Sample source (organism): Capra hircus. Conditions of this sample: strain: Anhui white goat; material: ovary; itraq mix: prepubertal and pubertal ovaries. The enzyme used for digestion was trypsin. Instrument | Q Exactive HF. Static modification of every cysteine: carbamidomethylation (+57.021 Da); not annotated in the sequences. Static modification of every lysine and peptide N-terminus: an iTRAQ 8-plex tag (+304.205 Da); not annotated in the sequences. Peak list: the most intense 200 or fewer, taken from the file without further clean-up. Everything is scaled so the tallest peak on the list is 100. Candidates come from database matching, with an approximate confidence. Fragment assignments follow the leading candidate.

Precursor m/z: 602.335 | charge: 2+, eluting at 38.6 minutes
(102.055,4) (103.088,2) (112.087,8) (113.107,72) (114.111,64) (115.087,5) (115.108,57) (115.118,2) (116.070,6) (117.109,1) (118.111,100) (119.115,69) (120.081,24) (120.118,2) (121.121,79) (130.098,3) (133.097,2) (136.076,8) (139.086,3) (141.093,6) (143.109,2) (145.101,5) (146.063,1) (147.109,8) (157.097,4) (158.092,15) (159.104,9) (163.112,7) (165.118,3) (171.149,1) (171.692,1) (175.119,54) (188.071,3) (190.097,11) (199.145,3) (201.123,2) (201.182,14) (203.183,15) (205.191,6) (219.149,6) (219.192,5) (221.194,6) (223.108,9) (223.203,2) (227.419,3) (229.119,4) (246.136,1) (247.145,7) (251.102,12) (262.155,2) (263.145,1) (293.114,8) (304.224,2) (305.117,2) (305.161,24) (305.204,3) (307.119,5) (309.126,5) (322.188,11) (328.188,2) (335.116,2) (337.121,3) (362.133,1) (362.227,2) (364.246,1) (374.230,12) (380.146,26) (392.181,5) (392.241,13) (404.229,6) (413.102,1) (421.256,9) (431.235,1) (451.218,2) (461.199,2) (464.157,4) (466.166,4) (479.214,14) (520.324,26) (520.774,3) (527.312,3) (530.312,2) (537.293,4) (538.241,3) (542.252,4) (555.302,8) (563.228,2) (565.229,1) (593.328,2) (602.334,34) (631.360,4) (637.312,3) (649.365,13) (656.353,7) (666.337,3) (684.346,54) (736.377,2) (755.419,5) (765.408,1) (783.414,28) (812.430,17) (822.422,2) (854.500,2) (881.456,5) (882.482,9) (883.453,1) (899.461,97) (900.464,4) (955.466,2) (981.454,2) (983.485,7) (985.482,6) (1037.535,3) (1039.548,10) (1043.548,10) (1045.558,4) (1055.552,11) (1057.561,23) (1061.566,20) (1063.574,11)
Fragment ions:
- imm E, 102.06
- imm R-NH3, 112.09
- reporter, 113.11
- reporter, 114.11
- reporter, 115.11
- reporter, 115.12
- reporter, 117.11
- reporter, 118.11
- reporter, 119.12
- reporter, 120.12
- reporter, 121.12
- imm Y, 136.08
- y1-NH3, 158.09
- y1, 175.12
- y2-NH3, 305.16
- y2, 322.19
- EVV internal, 328.19
- a1, 364.25
- YEV internal, 392.18
- b1, 392.24
- y3-NH3, 404.23
- y3, 421.26
- y4, 520.32
- a2, 527.31
- b2-H2O, 537.29
- b2, 555.30
- precursor-H2O++, 593.33
- precursor++, 602.33
- y5-H2O, 631.36
- y5, 649.37
- a3, 656.35
- b3-H2O, 666.34
- b3, 684.35
- a4, 755.42
- b4-H2O, 765.41
- b4, 783.41
- y6, 812.43
- b5, 882.48
Call: SYEVVFR (99%)
Molecular formula: C49[13C]7H86N13[15N]O15
Theoretical neutral mass: 1202.6602 Da
Observed mass: 1202.655 Da
Order taken from the database: none